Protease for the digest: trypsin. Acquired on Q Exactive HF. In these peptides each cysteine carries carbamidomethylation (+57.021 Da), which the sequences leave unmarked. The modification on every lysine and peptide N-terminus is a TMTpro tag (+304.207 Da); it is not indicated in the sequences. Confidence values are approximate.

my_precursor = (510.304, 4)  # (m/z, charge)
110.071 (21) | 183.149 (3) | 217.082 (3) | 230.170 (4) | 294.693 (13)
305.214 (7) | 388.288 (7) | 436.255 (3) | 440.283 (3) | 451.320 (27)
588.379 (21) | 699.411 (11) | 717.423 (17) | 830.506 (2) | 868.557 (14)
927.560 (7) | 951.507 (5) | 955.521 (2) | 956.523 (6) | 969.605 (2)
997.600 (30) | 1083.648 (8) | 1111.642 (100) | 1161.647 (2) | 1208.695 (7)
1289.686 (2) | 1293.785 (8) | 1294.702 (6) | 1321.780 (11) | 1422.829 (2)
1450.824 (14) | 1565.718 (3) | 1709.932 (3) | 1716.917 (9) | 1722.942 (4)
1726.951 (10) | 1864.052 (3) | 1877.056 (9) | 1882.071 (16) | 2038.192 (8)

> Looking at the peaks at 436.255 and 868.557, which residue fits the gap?
Gap: 432.302 | Match: lysine (K) with a TMTpro tag | Residue mass: 432.302

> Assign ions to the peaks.
* 110.071 = imm(H)
* 294.693 = y2++
* 305.214 = intact tag
* 436.255 = b1
* 451.320 = y1
* 588.379 = y2
* 699.411 = y3-H2O
* 717.423 = y3
* 830.506 = y4
* 868.557 = b2
* 927.560 = y5
* 969.605 = a3
* 997.600 = b3
* 1083.648 = a4
* 1111.642 = b4
* 1208.695 = b5
* 1293.785 = a6
* 1321.780 = b6
* 1422.829 = a7
* 1450.824 = b7
* 2038.192 = parent

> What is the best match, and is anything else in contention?
MKENPLEHK
Confidence: 0.99

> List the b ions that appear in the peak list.
b1, b2, b3, b4, b5, b6 and b7.